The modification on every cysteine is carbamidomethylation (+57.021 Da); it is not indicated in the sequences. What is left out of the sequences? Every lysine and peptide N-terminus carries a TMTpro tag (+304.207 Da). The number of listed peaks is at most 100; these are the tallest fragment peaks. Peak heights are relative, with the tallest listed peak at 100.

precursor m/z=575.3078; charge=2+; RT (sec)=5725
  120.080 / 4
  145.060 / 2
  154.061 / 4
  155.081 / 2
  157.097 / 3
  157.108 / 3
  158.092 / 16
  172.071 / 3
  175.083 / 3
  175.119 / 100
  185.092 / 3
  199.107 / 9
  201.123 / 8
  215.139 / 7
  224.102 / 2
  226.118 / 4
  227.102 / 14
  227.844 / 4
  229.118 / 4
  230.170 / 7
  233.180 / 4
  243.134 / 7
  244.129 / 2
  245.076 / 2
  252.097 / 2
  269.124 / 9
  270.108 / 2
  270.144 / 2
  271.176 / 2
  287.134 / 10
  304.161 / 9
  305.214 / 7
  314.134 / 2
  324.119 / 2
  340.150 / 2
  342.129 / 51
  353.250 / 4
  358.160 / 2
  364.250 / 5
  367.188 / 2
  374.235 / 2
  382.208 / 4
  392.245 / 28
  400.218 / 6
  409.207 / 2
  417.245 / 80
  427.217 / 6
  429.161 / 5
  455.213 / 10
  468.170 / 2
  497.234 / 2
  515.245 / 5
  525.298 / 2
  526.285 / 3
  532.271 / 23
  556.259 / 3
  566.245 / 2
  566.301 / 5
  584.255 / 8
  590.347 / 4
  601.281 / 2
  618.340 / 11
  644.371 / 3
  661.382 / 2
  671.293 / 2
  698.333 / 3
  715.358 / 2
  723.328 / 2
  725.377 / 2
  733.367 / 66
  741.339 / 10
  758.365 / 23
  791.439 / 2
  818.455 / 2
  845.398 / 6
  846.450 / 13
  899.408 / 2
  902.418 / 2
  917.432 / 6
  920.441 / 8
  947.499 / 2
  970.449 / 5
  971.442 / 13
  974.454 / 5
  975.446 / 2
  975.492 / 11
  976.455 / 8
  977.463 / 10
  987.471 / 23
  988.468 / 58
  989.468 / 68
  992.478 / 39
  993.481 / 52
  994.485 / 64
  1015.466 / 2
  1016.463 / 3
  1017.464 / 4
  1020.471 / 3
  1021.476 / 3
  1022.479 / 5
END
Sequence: SPEDLER (prob. 0.98)
Precursor error: +1.1 ppm | Matched intensity: 48% | Backbone bonds with an ion: 5 of 6 | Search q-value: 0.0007 | Precursor neutral mass: 1148.601 Da | Order not fixed by the main ion series: P2-E3
Peak identities: y1 +R (175.119), y2 +E (304.161), y3 +L (417.245), y4 +D (532.271), y6 +PE (758.365), b1 +S (392.245), b3 +PE (618.340), b4 +D (733.367), b5 +L (846.450), b6 +E (975.492), y1-H2O (157.108), y1-NH3 (158.092), y2-NH3 (287.134), y3-NH3 (400.218), y4-NH3 (515.245), y6-NH3 (741.339), b4-H2O (715.358), a1 (364.250), a3 (590.347), a5 (818.455), a6 (947.499), p-H2O^2 (566.301), internal PED-H2O (324.119), internal EDL-H2O (340.150), internal PED (342.129), internal EDL (358.160), internal PEDL (455.213), internal PEDLE (584.255), intact tag (305.214)

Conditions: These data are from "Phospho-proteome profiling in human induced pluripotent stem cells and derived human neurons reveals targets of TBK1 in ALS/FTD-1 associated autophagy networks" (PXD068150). Origin (species): Homo sapiens. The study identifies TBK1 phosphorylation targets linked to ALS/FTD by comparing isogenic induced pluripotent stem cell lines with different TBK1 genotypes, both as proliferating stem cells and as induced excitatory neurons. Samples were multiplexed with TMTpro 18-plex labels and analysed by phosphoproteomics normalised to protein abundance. Sample conditions: method: TMTpro 18-plex, Orbitrap HCD MS2. Enzyme: trypsin. The experiment used HCD for fragmentation.